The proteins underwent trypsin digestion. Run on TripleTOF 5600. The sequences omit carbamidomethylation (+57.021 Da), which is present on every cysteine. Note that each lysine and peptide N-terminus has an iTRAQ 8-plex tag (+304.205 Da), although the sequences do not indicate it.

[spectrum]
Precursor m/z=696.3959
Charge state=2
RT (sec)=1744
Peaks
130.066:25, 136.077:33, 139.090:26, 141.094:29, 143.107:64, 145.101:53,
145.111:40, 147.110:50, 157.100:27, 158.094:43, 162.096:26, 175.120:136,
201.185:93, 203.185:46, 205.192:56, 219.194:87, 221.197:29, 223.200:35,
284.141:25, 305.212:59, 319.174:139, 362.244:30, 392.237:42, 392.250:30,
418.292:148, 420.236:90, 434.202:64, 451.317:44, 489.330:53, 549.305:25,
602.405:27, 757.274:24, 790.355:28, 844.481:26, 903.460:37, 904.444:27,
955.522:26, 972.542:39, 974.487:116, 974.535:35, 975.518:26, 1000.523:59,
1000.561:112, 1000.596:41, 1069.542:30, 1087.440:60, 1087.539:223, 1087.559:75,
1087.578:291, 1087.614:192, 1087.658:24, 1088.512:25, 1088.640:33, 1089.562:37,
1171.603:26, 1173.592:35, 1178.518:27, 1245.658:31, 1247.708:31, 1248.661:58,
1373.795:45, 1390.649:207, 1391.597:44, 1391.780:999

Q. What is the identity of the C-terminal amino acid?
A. Arginine [R].

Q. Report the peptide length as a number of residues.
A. 10 amino acid residues.

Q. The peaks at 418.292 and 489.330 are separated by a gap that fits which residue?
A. The match is alanine (A): gap 71.038, residue mass 71.037.

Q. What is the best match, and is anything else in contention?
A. IALQLDDGSR
Confidence in the match: strong, 90%
Lower-ranked matches: none

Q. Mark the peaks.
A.
mz,ion
158.094,y1-NH3
175.120,y1
305.212,tag ion
319.174,y3
418.292,b1
434.202,y4
489.330,b2
790.355,y7
903.460,y8
974.487,y9
1391.780,precursor

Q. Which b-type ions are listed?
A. b1 and b2.